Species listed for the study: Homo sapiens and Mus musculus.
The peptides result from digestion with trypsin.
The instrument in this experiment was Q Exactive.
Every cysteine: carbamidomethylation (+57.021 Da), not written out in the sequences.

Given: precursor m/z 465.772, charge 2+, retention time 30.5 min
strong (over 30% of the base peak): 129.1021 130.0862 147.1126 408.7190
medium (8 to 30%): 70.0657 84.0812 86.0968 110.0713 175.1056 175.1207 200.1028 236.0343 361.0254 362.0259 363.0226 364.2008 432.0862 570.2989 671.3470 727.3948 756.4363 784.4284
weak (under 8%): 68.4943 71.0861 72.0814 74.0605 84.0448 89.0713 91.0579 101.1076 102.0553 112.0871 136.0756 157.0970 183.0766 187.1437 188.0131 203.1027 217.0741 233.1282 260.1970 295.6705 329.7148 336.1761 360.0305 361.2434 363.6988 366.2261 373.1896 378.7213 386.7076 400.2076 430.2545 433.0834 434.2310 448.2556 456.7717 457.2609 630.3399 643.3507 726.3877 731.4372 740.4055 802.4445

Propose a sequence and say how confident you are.
AQVRDTLK (0.95)

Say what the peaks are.
72.0814 [imm(V)], 74.0605 [imm(T)], 84.0448 [imm(Q-NH3)], 84.0812 [imm(K-NH3)], 86.0968 [imm(L/I)], 101.1076 [imm(K)], 112.0871 [imm(R-NH3)], 129.1021 [y1-H2O], 130.0862 [y1-NH3], 147.1126 [y1], 183.0766 [b2-NH3], 200.1028 [b2], 260.1970 [y2], 336.1761 [b6²⁺], 361.2434 [y3], 366.2261 [y6²⁺], 430.2545 [y7²⁺], 456.7717 [prec-H2O²⁺], 457.2609 [prec-NH3²⁺], 570.2989 [b5], 643.3507 [a6], 671.3470 [b6], 731.4372 [y6], 756.4363 [a7], 784.4284 [b7]